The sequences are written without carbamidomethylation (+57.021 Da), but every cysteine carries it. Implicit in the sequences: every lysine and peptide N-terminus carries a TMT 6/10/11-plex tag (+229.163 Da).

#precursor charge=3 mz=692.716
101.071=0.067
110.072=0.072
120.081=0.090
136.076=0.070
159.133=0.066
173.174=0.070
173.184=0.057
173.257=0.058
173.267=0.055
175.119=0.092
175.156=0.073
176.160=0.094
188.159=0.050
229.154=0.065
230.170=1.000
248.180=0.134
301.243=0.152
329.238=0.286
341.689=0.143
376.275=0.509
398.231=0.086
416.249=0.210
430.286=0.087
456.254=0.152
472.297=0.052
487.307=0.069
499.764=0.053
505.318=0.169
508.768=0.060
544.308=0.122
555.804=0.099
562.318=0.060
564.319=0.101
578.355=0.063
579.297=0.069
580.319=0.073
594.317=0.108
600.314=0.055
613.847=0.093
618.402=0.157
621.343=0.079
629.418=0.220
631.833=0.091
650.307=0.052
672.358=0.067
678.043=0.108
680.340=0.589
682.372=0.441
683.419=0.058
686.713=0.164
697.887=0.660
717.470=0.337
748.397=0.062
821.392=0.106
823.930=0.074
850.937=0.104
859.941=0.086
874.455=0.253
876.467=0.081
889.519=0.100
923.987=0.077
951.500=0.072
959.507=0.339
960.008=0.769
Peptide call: VTHDLIQEGDVIEK and a sodium ion in place of a proton (+21.982 Da), position not fixed by the fragments
Est. probability: 90%
Close rivals: none in contention
Ions assigned: 101.07: Q immonium, 110.07: H immonium, 230.17: whole tag, 301.24: a_1+, 329.24: b_1+, 341.69: b_4++, 376.28: y_1+, 398.23: b_5++, 430.29: b_2+, 487.31: y_2-H2O+, 505.32: y_2+, 594.32: b_8++, 618.40: y_3+, 680.34: b_10++, 682.37: b_4+, 686.71: precursor-H2O+++, 697.89: y_10++, 717.47: y_4+, 823.93: y_12++, 850.94: b_13++, 874.46: y_13++, 889.52: y_6+

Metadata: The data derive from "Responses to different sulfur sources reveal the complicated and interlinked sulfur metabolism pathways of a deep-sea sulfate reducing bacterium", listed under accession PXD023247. The analysed material came from Oceanidesulfovibrio marinus. The sample: run type: fraction series; strain: CS1; material: cells. Digestion: trypsin. The mass spectrometer used was Q Exactive Plus, with HCD as the fragmentation method.